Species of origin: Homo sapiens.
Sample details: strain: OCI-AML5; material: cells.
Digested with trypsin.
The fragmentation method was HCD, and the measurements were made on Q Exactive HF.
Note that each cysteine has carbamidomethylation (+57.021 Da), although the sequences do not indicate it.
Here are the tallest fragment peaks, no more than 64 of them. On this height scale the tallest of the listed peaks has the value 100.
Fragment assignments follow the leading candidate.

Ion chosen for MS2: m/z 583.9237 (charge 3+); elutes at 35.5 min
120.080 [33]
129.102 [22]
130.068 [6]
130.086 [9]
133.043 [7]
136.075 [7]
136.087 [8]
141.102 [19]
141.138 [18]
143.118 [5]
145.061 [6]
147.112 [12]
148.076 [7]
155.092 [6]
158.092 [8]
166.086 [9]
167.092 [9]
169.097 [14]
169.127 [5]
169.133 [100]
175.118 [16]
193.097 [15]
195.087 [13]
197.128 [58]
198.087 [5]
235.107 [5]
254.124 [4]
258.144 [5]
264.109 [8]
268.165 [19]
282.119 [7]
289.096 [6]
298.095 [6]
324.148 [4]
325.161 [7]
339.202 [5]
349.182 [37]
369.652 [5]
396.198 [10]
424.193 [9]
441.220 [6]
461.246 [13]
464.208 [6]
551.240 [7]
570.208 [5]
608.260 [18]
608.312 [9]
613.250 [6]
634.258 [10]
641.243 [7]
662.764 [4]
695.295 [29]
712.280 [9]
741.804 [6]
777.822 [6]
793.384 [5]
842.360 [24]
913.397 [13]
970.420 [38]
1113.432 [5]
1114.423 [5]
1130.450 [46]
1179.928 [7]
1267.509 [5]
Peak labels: a2 169.133 | b2 197.128 | y11 1130.450 | y10 970.420 | y3 349.182 | imm(F) 120.080 | y7 695.295 | y8 842.360 | b3 268.165 | y6 608.260 | y1 175.118 | y9 913.397 | int. GH 195.087 | y12^2 634.258 | int. GH-CO 167.092 | y1-NH3 158.092 | int. SGH-H2O 264.109 | int. SGH 282.119 | imm(C(cam)) 133.043 | y5 551.240 | int. SG 145.061 | int. HC 298.095 | y4 464.208 | int. CGA 289.096 | y15^2 741.804 | int. FS 235.107 | b4 339.202 | y12 1267.509 | y11-NH3 1113.432 | y13^2 662.764
Ranking: {"[Delta:H(2)C(2)]-VAAASGHCGAFSGSDSSR": "85%"}
PTMs: an acetaldehyde adduct on the N-terminus
Monoisotopic mass: 1748.7536 Da
Mass error: -2.5 ppm
Share of listed intensity explained: 66%
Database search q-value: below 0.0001
Source protein: Constitutive coactivator of PPAR-gamma-like protein 1 (FAM120A, Q9NZB2)
Neutral mass: 1748.749 Da
Stretches of unproven order: V1-A2